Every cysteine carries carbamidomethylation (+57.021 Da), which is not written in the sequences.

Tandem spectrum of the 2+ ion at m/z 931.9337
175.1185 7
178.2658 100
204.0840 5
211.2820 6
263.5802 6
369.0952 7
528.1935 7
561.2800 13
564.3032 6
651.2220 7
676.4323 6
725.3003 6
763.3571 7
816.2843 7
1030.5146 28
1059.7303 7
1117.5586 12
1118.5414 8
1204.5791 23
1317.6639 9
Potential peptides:
  EEDATLSSPAVAMPTMGR, 90%
Chemical formula: C76H127N21O29S2; Cleavages seen: 6 of 17; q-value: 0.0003; Order not fixed by the main ion series: E1-T5, P9-V11, A12-M13, P14-G17
Ion assignments: 1030.5146 is y(10)+, 1204.5791 is y(12)+, 561.2800 is y(5)+, 1317.6639 is y(13)+, 763.3571 is y(7)+, 528.1935 is b(5)-H2O+, 175.1185 is y(1)+

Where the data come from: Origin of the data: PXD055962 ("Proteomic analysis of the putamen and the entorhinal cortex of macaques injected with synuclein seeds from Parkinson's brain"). Experimental condition: organism: Papio (baboon). Digestion: trypsin. Acquisition: HCD on Orbitrap Fusion Lumos.